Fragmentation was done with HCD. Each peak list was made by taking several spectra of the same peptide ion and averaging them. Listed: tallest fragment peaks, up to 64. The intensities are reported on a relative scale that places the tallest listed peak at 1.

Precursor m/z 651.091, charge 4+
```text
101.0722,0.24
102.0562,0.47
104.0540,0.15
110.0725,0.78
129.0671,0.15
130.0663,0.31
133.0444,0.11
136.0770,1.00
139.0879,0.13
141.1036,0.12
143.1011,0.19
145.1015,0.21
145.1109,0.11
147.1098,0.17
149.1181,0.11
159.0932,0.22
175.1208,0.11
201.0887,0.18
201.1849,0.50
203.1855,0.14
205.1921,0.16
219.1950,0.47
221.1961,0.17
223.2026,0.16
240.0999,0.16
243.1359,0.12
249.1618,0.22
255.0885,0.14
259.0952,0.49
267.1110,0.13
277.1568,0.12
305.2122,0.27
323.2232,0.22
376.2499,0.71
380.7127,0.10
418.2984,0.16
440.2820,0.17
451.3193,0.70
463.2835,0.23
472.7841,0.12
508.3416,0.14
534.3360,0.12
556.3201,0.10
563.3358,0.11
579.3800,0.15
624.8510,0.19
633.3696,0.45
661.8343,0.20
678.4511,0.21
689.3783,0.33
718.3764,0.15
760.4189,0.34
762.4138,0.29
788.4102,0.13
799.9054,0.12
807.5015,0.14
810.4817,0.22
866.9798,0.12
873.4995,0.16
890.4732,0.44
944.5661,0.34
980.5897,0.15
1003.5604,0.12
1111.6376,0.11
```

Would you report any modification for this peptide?
Yes, as follows: an iTRAQ 8-plex tag on the N-terminus, carbamidomethylation on C11 and an iTRAQ 8-plex tag on K16.

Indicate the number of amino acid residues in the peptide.
Residue count: 16.

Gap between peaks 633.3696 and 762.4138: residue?
The spacing of 129.0442 matches glutamate (E), whose residue mass is 129.0426.

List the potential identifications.
  [iTRAQ8plex]-AWAEQLYLSMC[Carbamidomethyl]HEVQK[iTRAQ8plex], 0.99

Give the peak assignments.
imm. Q 101.0722
imm. E 102.0562
imm. M 104.0540
imm. H 110.0725
imm. C(cam) 133.0444
imm. Y 136.0770
imm. W 159.0932
internal-AE 201.0887
internal-LY-CO 249.1618
internal-HE 267.1110
internal-LY 277.1568
whole tag 305.2122
b1 376.2499
y1 451.3193
y5++ 472.7841
a2 534.3360
y2 579.3800
b3 633.3696
y8++ 661.8343
y3 678.4511
y9++ 718.3764
b4 762.4138
y10++ 799.9054
y4 807.5015
b5 890.4732
b6 1003.5604